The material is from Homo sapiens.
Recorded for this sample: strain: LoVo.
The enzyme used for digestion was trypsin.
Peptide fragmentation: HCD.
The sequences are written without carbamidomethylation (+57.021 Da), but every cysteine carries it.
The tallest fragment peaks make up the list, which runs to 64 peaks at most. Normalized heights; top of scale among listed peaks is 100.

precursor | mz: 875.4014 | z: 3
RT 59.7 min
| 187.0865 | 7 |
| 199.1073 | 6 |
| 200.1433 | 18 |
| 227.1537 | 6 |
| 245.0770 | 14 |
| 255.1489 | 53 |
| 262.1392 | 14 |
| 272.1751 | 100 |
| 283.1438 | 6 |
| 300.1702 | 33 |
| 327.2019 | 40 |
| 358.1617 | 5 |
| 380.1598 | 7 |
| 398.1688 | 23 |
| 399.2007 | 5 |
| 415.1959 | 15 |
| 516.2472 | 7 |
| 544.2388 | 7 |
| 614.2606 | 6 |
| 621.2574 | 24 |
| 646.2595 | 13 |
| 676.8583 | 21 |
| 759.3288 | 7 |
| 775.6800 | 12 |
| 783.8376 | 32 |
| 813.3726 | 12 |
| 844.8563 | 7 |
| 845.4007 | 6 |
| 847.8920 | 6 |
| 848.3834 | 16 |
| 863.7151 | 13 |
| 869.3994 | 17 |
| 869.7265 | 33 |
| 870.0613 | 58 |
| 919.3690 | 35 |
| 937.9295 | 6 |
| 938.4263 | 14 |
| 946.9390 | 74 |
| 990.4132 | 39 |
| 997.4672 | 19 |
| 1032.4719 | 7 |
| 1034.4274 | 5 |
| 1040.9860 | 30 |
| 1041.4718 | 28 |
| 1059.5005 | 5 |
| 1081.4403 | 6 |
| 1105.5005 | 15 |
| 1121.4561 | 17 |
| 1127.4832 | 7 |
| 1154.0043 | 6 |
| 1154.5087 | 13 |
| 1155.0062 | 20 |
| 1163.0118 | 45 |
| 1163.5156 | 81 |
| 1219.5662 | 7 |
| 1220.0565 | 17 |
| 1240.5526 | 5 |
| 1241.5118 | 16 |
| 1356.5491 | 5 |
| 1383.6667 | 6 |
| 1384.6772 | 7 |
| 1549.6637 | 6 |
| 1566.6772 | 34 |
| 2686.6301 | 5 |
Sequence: WLDESTPTKPIDNHACLCSHDK
ID confidence: firm
Other candidates: none
PTMs: only the fixed ones
Calculated monoisotopic mass: 2623.1795 Da
Precursor mass error: +1.1 ppm
Matched intensity: 79%
Protein match: Ubiquitin carboxyl-terminal hydrolase 48 (USP48, Q86UV5)
Taxon: Homo sapiens
Precursor neutral mass: 2623.182 Da
Fragment matches:
199.1073 → TP internal
245.0770 → DE internal
262.1392 → y2
272.1751 → a2
300.1702 → b2
327.2019 → PTK internal
358.1617 → LDE internal
399.2007 → y3
415.1959 → b3
516.2472 → a4
544.2388 → b4
621.2574 → y10^2
646.2595 → y5
775.6800 → y20^3
783.8376 → y13^2
813.3726 → y21^3
847.8920 → y14^2
869.3994 → parent-18^3
869.7265 → parent-17^3
870.0613 → parent-17^3+i
919.3690 → y7
937.9295 → y16-18^2
938.4263 → y16-17^2
946.9390 → y16^2
990.4132 → y8
997.4672 → y17^2
1032.4719 → y18-17^2
1040.9860 → y18^2
1041.4718 → b9-17
1105.5005 → y19^2
1127.4832 → y9
1154.0043 → y20-18^2
1154.5087 → y20-17^2
1155.0062 → y20-17^2+i
1163.0118 → y20^2
1163.5156 → y20^2+i
1219.5662 → y21^2
1241.5118 → y10
1356.5491 → y11
1383.6667 → b12
1384.6772 → b12+i
1549.6637 → y13-17
1566.6772 → y13